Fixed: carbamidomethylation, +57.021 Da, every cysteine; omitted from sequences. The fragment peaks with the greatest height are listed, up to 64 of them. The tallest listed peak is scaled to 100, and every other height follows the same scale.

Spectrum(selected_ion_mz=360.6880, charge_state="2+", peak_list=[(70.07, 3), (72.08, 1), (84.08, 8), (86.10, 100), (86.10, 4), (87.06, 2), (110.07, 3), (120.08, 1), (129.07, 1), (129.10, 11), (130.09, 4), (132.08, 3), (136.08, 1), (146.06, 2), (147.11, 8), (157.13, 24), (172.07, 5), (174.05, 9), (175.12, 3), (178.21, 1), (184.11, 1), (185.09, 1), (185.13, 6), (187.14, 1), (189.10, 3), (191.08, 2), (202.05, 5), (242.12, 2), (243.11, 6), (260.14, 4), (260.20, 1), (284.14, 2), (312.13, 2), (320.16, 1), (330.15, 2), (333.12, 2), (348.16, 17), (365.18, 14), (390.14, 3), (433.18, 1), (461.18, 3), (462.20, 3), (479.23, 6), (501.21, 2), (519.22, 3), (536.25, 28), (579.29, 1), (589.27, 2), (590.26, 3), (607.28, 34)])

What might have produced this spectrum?
- NGAM(ox)ALK | 0.99

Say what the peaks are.
m/z 147.11: y1
m/z 260.20: y2
m/z 172.07: b2
m/z 243.11: b3
m/z 390.14: b4
m/z 461.18: b5
m/z 129.10: y1-H2O
m/z 130.09: y1-NH3
m/z 87.06: a1
m/z 433.18: a5
m/z 84.08: imm K-NH3
m/z 86.10: imm L/I

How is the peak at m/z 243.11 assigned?
The identity of the m/z 243.11 peak is b3: the first 3 residues (NGA), charge 1+.

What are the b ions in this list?
b2, b3, b4 and b5.